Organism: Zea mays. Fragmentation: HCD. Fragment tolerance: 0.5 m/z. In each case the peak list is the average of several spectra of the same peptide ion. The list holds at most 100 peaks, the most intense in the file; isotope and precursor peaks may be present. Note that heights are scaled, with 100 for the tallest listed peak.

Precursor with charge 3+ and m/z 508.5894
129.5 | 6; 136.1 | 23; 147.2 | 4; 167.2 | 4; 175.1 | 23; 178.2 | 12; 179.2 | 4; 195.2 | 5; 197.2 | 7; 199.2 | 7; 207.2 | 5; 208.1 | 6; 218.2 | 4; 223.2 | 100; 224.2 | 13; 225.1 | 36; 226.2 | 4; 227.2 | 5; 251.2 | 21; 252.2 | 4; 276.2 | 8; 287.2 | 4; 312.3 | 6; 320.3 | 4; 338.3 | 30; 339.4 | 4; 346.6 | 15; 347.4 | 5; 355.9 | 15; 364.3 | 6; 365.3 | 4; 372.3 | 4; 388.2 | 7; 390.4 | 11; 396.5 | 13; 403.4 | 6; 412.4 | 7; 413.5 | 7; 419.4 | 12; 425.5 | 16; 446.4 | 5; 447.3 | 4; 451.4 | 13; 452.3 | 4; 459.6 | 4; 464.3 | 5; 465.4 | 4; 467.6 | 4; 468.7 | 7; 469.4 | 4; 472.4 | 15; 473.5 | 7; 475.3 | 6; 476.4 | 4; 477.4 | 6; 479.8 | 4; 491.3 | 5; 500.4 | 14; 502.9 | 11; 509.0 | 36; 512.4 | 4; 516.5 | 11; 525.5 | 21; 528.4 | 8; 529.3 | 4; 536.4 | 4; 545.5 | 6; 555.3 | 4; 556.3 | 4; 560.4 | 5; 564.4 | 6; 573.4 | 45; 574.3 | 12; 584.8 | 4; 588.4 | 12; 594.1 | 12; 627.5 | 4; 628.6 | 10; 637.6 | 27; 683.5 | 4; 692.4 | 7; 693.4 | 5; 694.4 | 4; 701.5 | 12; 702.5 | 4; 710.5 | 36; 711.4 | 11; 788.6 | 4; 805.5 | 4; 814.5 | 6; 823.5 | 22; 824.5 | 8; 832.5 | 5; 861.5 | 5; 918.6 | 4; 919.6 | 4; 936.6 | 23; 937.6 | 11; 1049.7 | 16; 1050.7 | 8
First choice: SYSHLLIHTC[Carbamidomethyl]HR
P(correct): 99%
Not ruled out: none
Modified residues: carbamidomethylation on C10 | Formula: C66H102N22O18S | Calculated mass: 1522.7463 Da | Explained intensity: 57% | From protein: Malate synthase, glyoxysomal (LIP, P49081) | Residues: 320-331 | Species: Zea mays
What each peak is:
mz,ion
136.1,Imm-Y
175.1,y1
223.2,a2
251.2,b2
312.3,y2
338.3,b3
355.9,y5²⁺
396.5,y9³⁺
412.4,y6²⁺
425.5,y10³⁺
472.4,y3
475.3,b4
502.9,p-H2O³⁺
516.5,y8-H2O²⁺
525.5,y8²⁺
556.3,y4-NH3
573.4,y4
574.3,y4+i
588.4,b5
594.1,y9²⁺
628.6,y10-H2O²⁺
637.6,y10²⁺
701.5,b6
702.5,b6+i
710.5,y5
711.4,y5+i
814.5,b7
823.5,y6
824.5,y6+i
936.6,y7
937.6,y7+i
1049.7,y8
1050.7,y8+i